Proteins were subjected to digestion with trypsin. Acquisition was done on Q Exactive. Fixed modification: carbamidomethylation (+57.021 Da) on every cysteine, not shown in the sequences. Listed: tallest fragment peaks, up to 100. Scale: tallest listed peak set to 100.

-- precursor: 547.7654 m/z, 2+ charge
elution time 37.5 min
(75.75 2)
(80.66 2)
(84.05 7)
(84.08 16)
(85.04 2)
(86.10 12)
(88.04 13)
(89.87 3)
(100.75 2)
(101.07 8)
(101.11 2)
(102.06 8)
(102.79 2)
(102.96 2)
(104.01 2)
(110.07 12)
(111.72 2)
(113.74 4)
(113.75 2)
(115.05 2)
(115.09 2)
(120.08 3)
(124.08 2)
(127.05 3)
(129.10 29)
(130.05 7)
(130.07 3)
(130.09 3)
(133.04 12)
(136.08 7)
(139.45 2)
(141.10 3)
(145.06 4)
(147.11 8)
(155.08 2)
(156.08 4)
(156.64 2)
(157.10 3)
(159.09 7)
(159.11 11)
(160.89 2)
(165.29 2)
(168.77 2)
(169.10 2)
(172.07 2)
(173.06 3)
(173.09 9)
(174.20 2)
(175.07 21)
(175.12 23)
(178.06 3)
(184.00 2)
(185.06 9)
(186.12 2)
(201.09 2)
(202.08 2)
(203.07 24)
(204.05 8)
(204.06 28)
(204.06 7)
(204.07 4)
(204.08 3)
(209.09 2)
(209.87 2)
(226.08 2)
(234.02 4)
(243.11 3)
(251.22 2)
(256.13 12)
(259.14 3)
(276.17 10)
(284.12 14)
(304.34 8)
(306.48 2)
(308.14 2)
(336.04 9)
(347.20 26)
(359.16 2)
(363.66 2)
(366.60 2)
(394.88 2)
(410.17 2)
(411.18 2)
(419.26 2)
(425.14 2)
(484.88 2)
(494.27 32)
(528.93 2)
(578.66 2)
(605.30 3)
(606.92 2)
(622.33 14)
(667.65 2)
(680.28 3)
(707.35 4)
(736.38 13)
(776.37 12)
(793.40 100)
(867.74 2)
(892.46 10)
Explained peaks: immonium Q-NH3 at 84.05, a1 at 88.04, immonium Q at 101.07, immonium F at 120.08, int(VG-CO) at 129.10, int(AT-H2O) at 155.08, int(VG) at 157.10, int(GN) at 172.07, int(AT) at 173.09, a2 at 175.07, y1 at 175.12, b2-H2O at 185.06, b2 at 203.07, int(NQ) at 243.11, y2-NH3 at 259.14, y2 at 276.17, b3-H2O at 284.12, y3 at 347.20, b4 at 359.16, y4 at 494.27, y5-NH3 at 605.30, y5 at 622.33, y6 at 736.38, y7-NH3 at 776.37, y7 at 793.40, y8 at 892.46
Call: DSVGNQFATR
Probability correct: 99%
Mods: none
Elemental formula: C45H71N15O17
Calculated monoisotopic mass: 1093.5152 Da
Mass error: +0.9 ppm
Matched intensity: 57%
Backbone bonds with an ion: 8 of 9
Neutral mass: 1093.516 Da
Stretches of unproven order: D1-S2